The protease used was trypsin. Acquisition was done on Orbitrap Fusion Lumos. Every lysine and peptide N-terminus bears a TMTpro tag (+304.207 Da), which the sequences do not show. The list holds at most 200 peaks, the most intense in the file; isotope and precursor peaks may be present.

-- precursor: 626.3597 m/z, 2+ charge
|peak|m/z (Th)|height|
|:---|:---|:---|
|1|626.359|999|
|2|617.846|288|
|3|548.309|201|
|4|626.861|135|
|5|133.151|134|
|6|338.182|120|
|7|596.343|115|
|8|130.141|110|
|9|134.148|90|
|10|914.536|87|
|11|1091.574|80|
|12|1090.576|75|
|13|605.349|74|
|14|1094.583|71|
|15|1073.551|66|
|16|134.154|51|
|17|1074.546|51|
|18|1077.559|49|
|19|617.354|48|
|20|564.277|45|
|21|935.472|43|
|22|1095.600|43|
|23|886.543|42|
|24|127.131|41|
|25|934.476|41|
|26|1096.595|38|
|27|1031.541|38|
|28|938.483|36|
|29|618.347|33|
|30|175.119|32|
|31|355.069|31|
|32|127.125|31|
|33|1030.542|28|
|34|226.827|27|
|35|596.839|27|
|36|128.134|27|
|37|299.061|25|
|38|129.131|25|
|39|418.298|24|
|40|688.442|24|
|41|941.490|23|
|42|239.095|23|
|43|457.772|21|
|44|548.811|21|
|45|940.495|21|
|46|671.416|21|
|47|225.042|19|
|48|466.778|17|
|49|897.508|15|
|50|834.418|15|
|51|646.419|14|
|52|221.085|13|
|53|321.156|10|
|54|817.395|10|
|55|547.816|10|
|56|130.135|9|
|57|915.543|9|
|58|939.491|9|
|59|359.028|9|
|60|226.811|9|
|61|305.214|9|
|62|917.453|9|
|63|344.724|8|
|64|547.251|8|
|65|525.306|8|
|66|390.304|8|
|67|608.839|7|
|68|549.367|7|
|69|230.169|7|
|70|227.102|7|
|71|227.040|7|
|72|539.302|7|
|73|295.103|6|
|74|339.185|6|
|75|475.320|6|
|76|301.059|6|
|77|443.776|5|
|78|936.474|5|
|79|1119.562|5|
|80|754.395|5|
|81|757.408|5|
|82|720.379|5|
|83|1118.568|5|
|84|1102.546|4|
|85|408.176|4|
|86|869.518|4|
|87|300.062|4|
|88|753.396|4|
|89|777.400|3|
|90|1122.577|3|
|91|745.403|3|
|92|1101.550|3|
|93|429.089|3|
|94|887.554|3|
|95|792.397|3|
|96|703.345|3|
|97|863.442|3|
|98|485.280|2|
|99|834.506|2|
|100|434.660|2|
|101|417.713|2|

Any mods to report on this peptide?
None.

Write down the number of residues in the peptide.
Residues: 8.

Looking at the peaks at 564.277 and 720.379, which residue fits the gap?
Here the gap is 156.102, a match for arginine (R) with its residue mass of 156.101.

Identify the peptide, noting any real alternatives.
LGGRPEYR
Probability: 99%
Other possibilities: none

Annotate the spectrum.
y1 175.119 | y2 338.182 | y4 564.277 | y5 720.379 | y6 777.400 | y7 834.418 | y7^2 417.713 | b1 418.298 | b2 475.320 | b4 688.442 | b4^2 344.724 | b6 914.536 | b6^2 457.772 | b7^2 539.302 | y2-NH3 321.156 | y4-NH3 547.251 | y5-NH3 703.345 | y7-NH3 817.395 | b4-NH3 671.416 | b6-NH3 897.508 | a1 390.304 | a6 886.543 | precursor-H2O^2 617.354 | precursor-NH3^2 617.846 | precursor^2 626.359 | cleaved tag 305.214 | tag reporter 127.125 | tag reporter 127.131 | tag reporter 128.134 | tag reporter 129.131 | tag reporter 130.135 | tag reporter 130.141 | tag reporter 133.151 | tag reporter 134.148 | tag reporter 134.154 | y2 M+1 339.185 | precursor-NH3^2 M+1 618.347 | precursor^2 M+1 626.861 | a6 M+1 887.554 | b6 M+1 915.543

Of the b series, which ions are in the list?
b1, b2, b4, b6 and b7.

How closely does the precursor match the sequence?
Theoretical m/z = 626.3601, thus error = -0.6 ppm.

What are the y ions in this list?
y1, y2, y4, y5, y6 and y7.

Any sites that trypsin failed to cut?
None were missed.